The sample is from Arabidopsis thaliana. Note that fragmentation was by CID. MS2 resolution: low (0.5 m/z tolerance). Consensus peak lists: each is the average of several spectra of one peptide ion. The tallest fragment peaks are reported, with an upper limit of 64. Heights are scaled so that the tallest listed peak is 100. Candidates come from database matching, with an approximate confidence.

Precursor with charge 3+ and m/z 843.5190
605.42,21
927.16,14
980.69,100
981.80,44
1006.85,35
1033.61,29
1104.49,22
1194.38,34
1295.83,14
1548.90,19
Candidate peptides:
  [iTRAQ8plex]-IVSSTGALSLSEVPK[iTRAQ8plex]K[iTRAQ8plex] - fairly high
PTMs: an iTRAQ 8-plex tag on the N-terminus, an iTRAQ 8-plex tag on K15 and an iTRAQ 8-plex tag on K16 | Monoisotopic mass: 2527.5353 Da | Bonds covered: 4 of 15 | Order not fixed by the main ion series: I1-V2, S3-L8, S9-L10, S11-V13, P14-K16
Peak identities: y3 980.69; y3 13C 981.80; y14++ 1006.85; b8 1033.61; y6 1295.83; b13 1548.90